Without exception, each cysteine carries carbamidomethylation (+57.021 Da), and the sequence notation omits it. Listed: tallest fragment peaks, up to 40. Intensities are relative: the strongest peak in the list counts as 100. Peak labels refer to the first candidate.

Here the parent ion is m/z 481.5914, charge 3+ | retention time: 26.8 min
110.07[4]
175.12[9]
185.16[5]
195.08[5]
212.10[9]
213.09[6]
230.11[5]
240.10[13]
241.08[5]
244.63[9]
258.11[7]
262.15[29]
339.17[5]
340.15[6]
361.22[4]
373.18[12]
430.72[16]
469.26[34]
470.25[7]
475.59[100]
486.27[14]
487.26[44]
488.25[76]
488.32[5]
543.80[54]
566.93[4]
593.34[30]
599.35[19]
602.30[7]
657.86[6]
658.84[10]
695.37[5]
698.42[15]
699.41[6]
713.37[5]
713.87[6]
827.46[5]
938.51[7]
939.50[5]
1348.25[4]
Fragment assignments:
| m/z | ion |
|---|---|
| 175.12 | y1 |
| 262.15 | y2 |
| 488.25 | y4 |
| 244.63 | y4++ |
| 430.72 | y7++ |
| 487.26 | y8++ |
| 543.80 | y9++ |
| 593.34 | y10++ |
| 657.86 | y11++ |
| 258.11 | b2 |
| 373.18 | y3-H2O |
| 240.10 | b2-H2O |
| 241.08 | b2-NH3 |
| 339.17 | b3-H2O |
| 340.15 | b3-NH3 |
| 361.22 | b6-H2O++ |
| 469.26 | b8-H2O++ |
| 230.11 | a2 |
| 475.59 | precursor-H2O+++ |
| 213.09 | int. DP |
| 486.27 | int. IRTD |
Call: QEVLIRTDPESR
Match confidence: high, 99%
Precursor error: -0.1 ppm
Intensity explained: 78%
Backbone bonds with an ion: 8 of 11
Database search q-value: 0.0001
From protein: Constitutive coactivator of peroxisome proliferator-activated receptor gamma (FAM120B, Q96EK7)
Taxon: Homo sapiens
Neutral mass: 1441.752 Da
Order not fixed by the main ion series: R6-D8, P9-E10

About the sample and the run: Taxonomy: Homo sapiens. The study asks whether N-terminal cysteine proteins are acetylated by NatA or oxidised by the oxygen-sensing enzyme ADO. Here, FLAG-tagged JunB was immunoprecipitated from ADO knockout HAP1 cells treated with control siRNA or siRNA against NAA10 or NAA20, with two biological replicates each. The JunB N-terminal acetylation status was then determined by LC-MS/MS. Enzyme: trypsin. MS/MS on Orbitrap Eclipse, fragmentation by HCD.